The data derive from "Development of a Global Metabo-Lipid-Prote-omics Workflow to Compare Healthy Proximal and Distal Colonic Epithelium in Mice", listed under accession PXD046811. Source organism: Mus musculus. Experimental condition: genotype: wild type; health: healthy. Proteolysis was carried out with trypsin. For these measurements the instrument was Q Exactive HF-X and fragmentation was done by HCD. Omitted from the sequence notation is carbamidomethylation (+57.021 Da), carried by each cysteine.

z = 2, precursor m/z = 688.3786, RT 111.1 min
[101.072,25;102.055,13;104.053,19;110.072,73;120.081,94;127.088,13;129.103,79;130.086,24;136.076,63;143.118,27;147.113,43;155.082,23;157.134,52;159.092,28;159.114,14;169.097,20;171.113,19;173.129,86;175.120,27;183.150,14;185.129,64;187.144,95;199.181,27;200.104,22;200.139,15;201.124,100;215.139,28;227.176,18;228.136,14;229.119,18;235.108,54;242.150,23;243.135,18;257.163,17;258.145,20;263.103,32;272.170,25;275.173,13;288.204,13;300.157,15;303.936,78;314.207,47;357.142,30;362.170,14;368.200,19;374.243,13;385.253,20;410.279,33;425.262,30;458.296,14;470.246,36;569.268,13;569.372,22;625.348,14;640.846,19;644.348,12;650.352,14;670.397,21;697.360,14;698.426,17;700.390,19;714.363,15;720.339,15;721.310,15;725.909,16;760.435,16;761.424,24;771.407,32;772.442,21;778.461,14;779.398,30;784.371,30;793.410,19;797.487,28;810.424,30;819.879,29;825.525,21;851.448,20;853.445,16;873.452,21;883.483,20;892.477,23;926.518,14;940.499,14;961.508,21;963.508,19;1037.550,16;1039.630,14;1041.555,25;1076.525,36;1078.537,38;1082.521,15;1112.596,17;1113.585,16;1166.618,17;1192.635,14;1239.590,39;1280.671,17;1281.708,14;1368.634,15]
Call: AIIDAIEEFVQK
Estimated confidence: 99%
Also possible: nothing close
Formula: C63H102N14O20; Theoretical neutral mass: 1374.7395 Da; Share of listed intensity explained: 22%; Taxon: Mus musculus; Neutral mass: 1374.743 Da; Residues whose order the peaks leave open: A1-I2, E8-F9
Peaks accounted for: 147.113 y1; 275.173 y2; 374.243 y3; 650.352 y5; 779.398 y6; 892.477 y7; 963.508 y8; 1078.537 y9; 185.129 b2; 129.103 y1-H2O; 130.086 y1-NH3; 257.163 y2-H2O; 258.145 y2-NH3; 644.348 y11-NH3++; 157.134 a2; 101.072 imm. Q; 102.055 imm. E; 120.081 imm. F
Likely interfering peptide: SLLLAGAAEYDNFFQHLR (3+, m/z 689.02): 175.120 y1; 201.124 b2; 288.204 y2; 314.207 b3; 425.262 y3; 700.390 y5; 961.508 y7; 1076.525 y8; 1239.590 y9; 1368.634 y10